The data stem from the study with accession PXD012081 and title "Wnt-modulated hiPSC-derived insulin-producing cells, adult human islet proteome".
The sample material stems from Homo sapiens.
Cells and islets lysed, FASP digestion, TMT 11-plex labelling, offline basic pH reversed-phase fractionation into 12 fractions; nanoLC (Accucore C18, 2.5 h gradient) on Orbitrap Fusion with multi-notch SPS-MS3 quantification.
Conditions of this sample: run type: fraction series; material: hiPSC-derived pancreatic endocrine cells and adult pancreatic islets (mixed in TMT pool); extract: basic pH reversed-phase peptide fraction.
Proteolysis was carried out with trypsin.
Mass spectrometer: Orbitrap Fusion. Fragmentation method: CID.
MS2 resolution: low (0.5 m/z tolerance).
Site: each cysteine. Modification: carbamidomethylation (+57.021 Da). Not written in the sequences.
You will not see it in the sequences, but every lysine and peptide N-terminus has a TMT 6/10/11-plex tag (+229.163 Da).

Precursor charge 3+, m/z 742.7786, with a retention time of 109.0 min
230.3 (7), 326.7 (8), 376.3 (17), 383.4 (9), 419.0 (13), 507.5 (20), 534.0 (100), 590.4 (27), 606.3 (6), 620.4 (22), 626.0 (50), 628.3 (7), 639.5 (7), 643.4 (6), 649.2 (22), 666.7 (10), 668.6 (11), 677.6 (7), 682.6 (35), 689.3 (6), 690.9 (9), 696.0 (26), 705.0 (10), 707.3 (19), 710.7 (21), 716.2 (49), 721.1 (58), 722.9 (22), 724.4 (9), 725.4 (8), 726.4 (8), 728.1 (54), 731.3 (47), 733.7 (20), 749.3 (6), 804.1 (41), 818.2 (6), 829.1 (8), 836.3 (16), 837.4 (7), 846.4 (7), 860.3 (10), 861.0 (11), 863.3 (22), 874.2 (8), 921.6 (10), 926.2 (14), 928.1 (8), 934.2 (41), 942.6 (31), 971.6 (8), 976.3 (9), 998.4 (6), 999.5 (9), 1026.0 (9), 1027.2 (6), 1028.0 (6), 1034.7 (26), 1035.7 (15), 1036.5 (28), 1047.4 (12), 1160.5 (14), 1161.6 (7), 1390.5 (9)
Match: LHKNDIAINELMK
Estimated probability: 99%
Mods: only the fixed ones
Molecular formula: C91[13C]12H175N22[15N]3O26S
Monoisotopic mass: 2225.3174 Da
Precursor error: -1.6 ppm
Share of listed intensity explained: 34%
Bonds covered: 10 of 12
Measured neutral mass: 2225.314 Da
Order not fixed by the main ion series: K3-D5
What each peak is:
376.3: y1
507.5: y2
620.4: y3
749.3: y4
863.3: y5
874.2: y11 2+
942.6: y12 2+
534.0: b5 2+
590.4: b6 2+
626.0: b7 2+
682.6: b8 2+
804.1: b10 2+
926.2: b12 2+
846.4: y5-NH3